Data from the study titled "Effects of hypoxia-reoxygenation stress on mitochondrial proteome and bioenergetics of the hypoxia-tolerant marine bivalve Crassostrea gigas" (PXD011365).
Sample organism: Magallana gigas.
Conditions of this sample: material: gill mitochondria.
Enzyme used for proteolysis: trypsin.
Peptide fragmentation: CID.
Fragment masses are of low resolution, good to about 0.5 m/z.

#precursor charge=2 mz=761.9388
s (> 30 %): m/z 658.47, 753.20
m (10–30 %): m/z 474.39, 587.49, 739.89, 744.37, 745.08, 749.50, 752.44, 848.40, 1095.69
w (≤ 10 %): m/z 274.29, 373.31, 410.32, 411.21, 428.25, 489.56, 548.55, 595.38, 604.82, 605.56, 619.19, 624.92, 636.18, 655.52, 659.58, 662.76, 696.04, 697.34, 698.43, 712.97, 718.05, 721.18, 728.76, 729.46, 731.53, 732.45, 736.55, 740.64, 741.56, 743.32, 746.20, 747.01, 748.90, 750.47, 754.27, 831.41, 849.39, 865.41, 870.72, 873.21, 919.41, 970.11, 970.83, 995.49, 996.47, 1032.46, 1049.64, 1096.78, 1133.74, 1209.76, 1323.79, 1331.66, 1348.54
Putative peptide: QANNPQLVAITVVR
Est. probability: 0.99
Other contenders: none in contention
Calculated monoisotopic mass: 1521.8627 Da; Error: +0.2 ppm; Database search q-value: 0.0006
Identified fragments:
753.20: prec-H2O 2+
658.47: y6
1095.69: y10
474.39: y4
749.50: b7-NH3
848.40: b8-NH3
587.49: y5
870.72: y8
919.41: b9-NH3
548.55: y10 2+
411.21: b4-NH3
1096.78: y10 M+1
750.47: b7-NH3 M+1
865.41: b8
659.58: y6 M+1
1209.76: y11
1049.64: b10
849.39: b8-NH3 M+1
428.25: b4
1323.79: y12
373.31: y3
605.56: y11 2+
410.32: b4-H2O
274.29: y2